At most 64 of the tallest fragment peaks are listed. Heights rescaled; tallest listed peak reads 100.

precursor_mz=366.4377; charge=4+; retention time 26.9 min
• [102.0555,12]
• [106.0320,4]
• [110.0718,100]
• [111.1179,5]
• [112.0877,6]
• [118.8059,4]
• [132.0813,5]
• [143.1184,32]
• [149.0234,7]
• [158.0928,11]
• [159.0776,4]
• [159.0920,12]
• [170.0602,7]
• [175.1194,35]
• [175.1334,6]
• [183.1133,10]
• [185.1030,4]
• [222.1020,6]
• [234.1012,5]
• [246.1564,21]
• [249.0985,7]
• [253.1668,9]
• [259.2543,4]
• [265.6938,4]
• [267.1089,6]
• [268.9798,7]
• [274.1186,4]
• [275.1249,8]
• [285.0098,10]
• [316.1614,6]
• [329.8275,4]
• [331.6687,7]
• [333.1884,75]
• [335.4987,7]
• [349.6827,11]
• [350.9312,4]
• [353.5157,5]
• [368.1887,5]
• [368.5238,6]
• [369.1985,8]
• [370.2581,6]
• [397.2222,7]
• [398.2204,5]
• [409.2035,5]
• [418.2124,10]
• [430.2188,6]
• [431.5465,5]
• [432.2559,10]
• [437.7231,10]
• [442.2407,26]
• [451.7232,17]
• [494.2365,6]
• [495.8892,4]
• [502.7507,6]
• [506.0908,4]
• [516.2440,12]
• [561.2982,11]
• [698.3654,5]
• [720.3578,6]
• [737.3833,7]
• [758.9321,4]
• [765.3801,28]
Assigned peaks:
175.1194 → y_1
246.1564 → y_2
333.1884 → y_3
432.2559 → y_4
561.2982 → y_5
698.3654 → y_6
349.6827 → y_6(2+)
418.2124 → y_7(2+)
431.5465 → y_10(3+)
442.2407 → b_3
765.3801 → b_5
451.7232 → b_6(2+)
516.2440 → b_7(2+)
158.0928 → y_1-NH3
316.1614 → y_3-NH3
409.2035 → y_7-H2O(2+)
143.1184 → a_1
737.3833 → a_5
159.0776 → SA internal
249.0985 → HE-H2O internal
267.1089 → HE internal
275.1249 → HH internal
102.0555 → Imm-E
110.0718 → Imm-H
112.0877 → Imm-R-NH3
159.0920 → Imm-W
Best candidate: [Carbamidomethyl]-LRDWHHEVSAR, probability 0.85 / another sequence or form, probability 0.15
Elemental formula: C63H95N23O18
Calculated mass: 1461.7225 Da
Bonds covered: 9 of 10
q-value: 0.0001
Precursor neutral mass: 1461.722 Da

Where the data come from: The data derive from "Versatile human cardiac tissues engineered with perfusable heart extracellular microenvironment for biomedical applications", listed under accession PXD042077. The sample material stems from Sus scrofa domesticus. The sample: material: decellularized heart extracellular matrix hydrogel. Digestion of the proteins employed trypsin. Spectra from Q Exactive HF, fragmentation method HCD.